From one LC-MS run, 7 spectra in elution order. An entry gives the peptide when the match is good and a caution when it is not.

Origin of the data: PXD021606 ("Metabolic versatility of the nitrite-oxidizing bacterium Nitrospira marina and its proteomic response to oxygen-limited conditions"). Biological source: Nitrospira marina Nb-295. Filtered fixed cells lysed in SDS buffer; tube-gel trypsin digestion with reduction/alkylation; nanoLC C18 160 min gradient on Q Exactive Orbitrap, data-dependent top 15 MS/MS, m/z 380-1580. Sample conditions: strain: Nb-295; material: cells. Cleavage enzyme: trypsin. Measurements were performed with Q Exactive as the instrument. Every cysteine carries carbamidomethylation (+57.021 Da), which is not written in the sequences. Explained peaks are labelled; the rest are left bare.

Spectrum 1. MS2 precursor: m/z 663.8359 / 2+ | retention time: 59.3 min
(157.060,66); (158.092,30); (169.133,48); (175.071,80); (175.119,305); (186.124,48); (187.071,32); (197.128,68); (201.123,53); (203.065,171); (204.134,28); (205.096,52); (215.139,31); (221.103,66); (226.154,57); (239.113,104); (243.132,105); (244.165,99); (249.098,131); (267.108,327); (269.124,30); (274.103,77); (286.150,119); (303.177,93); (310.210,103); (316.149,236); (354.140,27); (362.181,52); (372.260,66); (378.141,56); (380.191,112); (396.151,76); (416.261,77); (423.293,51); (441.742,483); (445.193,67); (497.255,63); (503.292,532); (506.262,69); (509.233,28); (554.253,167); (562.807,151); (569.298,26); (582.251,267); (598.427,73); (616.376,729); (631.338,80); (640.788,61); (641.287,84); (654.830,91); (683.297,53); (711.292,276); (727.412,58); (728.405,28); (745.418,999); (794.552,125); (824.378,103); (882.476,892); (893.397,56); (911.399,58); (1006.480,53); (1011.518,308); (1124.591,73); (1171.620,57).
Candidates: unassigned

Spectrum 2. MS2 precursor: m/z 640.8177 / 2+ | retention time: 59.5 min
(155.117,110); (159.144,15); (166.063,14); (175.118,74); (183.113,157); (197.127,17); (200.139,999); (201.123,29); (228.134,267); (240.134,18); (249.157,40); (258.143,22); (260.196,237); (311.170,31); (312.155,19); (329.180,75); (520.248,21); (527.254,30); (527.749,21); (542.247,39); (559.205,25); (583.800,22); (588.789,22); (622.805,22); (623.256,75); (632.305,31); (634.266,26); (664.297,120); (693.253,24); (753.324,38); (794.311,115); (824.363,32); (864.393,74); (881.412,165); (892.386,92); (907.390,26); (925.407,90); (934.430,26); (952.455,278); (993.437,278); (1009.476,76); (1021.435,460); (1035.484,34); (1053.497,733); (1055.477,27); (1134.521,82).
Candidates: no reliable match

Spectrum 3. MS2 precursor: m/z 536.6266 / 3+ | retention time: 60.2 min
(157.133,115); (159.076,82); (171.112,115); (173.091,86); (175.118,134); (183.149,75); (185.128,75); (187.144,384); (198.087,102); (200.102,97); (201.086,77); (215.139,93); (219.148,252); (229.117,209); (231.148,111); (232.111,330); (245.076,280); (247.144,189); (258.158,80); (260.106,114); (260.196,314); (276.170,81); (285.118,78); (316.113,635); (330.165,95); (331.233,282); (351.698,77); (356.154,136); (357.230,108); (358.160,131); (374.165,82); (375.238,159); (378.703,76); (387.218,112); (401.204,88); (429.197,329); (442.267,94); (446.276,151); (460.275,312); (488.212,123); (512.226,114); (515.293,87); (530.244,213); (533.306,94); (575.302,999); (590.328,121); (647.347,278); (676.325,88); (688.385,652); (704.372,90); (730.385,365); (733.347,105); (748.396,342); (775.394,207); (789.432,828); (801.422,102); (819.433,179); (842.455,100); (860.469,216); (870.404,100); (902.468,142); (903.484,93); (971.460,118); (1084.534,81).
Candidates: none found

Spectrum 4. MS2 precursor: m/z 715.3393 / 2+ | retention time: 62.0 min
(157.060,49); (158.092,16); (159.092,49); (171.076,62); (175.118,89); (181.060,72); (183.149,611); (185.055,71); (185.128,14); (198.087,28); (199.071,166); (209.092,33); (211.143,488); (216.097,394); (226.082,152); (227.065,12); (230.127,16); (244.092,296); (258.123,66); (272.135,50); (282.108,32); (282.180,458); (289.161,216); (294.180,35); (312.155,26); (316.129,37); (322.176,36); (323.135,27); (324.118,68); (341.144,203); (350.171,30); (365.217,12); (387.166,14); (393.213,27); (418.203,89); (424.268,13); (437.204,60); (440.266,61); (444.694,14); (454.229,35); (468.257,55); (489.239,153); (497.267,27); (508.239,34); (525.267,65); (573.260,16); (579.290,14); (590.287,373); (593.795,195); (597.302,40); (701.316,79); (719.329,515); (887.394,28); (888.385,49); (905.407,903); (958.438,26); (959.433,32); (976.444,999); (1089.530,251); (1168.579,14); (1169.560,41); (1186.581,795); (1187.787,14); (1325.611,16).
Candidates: unknown

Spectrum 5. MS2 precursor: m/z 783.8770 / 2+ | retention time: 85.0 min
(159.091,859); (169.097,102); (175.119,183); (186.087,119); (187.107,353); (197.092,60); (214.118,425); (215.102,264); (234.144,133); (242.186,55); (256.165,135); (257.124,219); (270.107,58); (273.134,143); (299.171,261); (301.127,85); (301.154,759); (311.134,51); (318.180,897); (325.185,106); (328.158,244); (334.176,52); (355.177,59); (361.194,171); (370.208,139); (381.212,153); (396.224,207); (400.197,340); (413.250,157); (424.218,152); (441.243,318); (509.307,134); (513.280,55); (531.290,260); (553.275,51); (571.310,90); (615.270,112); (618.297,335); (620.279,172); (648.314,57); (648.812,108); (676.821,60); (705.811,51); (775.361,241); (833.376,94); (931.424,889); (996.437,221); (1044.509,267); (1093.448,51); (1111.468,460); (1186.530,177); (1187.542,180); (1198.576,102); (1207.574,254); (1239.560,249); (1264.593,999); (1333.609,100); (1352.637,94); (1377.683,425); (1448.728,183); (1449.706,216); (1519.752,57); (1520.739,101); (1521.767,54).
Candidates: none found

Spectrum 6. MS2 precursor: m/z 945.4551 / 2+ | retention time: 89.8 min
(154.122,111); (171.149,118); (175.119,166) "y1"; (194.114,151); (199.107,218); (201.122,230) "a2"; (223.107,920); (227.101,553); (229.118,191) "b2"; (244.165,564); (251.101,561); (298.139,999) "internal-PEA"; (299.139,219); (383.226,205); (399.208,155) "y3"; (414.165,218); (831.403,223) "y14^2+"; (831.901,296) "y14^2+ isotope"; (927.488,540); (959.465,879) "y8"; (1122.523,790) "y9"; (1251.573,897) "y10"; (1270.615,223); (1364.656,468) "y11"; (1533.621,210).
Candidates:
  VEPEAIEYGENFISHR (good)

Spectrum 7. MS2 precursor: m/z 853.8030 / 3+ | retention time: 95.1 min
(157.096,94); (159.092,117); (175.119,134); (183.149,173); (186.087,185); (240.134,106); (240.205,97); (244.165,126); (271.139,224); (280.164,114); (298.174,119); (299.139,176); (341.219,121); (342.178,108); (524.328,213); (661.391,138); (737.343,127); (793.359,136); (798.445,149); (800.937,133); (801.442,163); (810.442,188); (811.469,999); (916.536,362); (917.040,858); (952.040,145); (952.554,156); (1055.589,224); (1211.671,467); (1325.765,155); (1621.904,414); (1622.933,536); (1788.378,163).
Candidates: unknown